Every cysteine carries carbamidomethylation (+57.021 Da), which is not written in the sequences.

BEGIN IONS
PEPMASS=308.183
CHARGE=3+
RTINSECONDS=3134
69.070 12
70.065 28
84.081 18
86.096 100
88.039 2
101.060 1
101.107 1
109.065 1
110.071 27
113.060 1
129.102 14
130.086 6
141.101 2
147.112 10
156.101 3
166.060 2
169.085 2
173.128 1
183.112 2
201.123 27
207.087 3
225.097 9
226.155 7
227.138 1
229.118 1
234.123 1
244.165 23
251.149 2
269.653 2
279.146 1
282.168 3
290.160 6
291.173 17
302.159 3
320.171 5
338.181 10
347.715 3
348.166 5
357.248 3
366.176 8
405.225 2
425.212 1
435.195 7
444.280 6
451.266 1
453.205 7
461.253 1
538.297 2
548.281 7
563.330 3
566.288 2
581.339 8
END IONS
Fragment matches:
- y1, 147.112
- y2, 244.165
- y3, 357.248
- y4, 444.280
- y5, 581.339
- y5++, 291.173
- y6++, 347.715
- y7++, 405.225
- b2, 229.118
- b5, 566.288
- y1-H2O, 129.102
- y1-NH3, 130.086
- y2-H2O, 226.155
- y2-NH3, 227.138
- y5-H2O, 563.330
- y5-H2O++, 282.168
- b4-H2O, 461.253
- b5-H2O, 548.281
- a2, 201.123
- a5, 538.297
- internal HS-H2O, 207.087
- internal HS, 225.097
- internal IH, 251.149
- internal IHS-H2O, 320.171
- internal IHS, 338.181
- internal DIH, 366.176
- internal IHSL, 451.266
- internal DIHS, 453.205
- P immonium, 70.065
- K-NH3 immonium, 84.081
- L/I immonium, 86.096
- D immonium, 88.039
- K immonium, 101.107
- H immonium, 110.071
Hits:
#1 IDIHSLPK (secure, 99%)
Elemental formula: C42H71N11O12; Share of listed intensity explained: 87%; Backbone bonds with an ion: 7 of 7; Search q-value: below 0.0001; Neutral mass: 921.527 Da

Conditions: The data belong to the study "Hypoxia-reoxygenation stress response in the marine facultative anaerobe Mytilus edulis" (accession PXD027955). The sample was sourced from Mytilus edulis. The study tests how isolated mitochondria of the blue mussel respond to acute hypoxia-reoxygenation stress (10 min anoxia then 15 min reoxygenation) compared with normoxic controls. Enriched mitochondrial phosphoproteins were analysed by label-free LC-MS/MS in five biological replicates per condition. Digestive gland mitochondria; Pro-Q Diamond phosphoprotein enrichment; short SDS-PAGE, in-gel reduction, alkylation, trypsin digestion, StageTip cleanup; nano-LC reversed phase ESI-MS/MS on Q Exactive Plus, label-free. Recorded for this sample: material: digestive gland mitochondria; extract: phosphoprotein enrichment; treatment: normoxic control. Proteins were proteolysed with trypsin.